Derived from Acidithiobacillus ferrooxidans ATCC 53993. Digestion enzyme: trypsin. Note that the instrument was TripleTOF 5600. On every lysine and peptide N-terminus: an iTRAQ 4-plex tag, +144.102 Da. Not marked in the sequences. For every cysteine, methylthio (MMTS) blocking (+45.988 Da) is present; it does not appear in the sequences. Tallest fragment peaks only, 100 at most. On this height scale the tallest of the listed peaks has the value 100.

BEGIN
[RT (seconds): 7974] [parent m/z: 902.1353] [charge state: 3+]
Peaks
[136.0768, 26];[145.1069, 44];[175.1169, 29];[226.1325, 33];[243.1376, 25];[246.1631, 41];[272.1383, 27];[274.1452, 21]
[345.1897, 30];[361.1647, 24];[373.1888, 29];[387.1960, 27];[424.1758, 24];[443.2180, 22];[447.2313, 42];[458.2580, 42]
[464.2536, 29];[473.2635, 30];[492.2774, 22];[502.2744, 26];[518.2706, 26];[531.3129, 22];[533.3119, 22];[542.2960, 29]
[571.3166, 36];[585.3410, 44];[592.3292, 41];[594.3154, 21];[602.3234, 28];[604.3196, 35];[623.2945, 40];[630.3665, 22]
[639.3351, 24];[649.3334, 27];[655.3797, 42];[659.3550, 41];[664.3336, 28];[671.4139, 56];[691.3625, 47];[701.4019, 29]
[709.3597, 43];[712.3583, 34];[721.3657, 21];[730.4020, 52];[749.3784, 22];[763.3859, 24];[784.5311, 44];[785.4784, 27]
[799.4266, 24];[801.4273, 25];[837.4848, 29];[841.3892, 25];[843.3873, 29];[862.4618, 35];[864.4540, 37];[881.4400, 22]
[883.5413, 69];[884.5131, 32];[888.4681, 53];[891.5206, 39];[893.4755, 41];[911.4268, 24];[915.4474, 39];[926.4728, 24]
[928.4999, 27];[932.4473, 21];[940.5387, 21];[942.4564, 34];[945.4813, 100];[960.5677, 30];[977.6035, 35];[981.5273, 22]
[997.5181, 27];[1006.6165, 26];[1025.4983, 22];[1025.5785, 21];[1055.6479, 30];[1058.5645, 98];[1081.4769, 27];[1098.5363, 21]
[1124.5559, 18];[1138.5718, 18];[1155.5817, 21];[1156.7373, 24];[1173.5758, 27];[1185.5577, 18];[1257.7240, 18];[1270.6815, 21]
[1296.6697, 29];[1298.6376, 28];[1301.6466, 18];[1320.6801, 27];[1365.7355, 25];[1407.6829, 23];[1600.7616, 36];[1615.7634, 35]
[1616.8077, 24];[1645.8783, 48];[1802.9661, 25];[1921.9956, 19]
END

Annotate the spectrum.
175.1169: y1 +R; 602.3234: y5; 801.4273: y7 +AQ; 888.4681: y8 +S; 945.4813: y9 +G; 1058.5645: y10 +L; 1173.5758: y11 +D; 1320.6801: y12 +F; 1407.6829: y13 +S; 345.1897: b2 +EA; 272.1383: y2-H2O; 1155.5817: y11-H2O; 841.3892: y15-NH3 2+; 1098.5363: y18-NH3 2+; 464.2536: a3; 136.0768: Y immonium

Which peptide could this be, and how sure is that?
EAFKEIYQSFDLGSAQLQADR, almost certain, 99%

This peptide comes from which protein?
Glutamate synthase [NADPH] small chain (DN052_04000, A0A2W1KIE9), residues 24 to 44.